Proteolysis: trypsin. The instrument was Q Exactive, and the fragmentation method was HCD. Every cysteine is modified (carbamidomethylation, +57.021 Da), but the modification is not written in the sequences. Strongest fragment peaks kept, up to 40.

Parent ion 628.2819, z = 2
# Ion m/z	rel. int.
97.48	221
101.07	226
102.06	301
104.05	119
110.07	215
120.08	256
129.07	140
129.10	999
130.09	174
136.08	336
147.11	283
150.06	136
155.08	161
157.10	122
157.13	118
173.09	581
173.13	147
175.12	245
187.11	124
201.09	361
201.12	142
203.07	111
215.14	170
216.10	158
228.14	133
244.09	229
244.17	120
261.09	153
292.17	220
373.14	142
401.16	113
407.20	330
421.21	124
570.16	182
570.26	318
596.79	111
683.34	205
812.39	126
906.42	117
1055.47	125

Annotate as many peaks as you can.
150.06: y1 +M
407.20: y3 +KE
570.26: y4 +Y
683.34: y5 +I
812.39: y6 +E
1055.47: y8 +NE
201.09: b2 +AE
261.09: y2-H2O
173.09: a2
373.14: internal ENE
421.21: internal YKE
102.06: imm E
104.05: imm M
136.08: imm Y

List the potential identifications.
AENEEIYKEM
Certainty: 0.99

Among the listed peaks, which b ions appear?
b2.

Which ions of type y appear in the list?
y1, y3, y4, y5, y6 and y8.